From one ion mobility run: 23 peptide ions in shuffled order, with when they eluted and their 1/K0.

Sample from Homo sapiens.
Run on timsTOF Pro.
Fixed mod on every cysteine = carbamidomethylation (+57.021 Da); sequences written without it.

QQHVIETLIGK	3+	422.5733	41.5	0.805
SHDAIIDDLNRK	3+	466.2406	31.7	0.789
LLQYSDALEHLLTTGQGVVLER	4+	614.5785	94.9	0.910
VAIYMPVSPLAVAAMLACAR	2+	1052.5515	109.6	1.243
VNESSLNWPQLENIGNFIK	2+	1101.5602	95.2	1.252
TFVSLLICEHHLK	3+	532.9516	56.9	0.824
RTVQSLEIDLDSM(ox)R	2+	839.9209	47.2	1.109
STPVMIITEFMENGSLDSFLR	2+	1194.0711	111.9	1.287
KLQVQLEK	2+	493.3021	25.1	0.858
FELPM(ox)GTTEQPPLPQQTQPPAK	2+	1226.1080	61.6	1.284
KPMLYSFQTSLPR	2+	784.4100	56.2	1.082
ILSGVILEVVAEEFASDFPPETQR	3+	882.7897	112.0	1.037
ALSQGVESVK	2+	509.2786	26.1	0.853
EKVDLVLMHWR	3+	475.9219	57.1	0.811
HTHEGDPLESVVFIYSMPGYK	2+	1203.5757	79.4	1.294
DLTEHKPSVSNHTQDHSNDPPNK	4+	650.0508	19.5	0.907
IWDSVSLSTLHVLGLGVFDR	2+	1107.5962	101.9	1.329
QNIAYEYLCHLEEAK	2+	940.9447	69.2	1.190
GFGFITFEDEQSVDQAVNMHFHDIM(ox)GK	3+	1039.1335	91.6	1.107
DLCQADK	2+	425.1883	10.1	0.761
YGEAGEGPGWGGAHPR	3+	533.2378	29.9	0.795
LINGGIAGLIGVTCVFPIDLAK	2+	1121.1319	107.2	1.304
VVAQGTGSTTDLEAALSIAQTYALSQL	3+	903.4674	111.1	1.124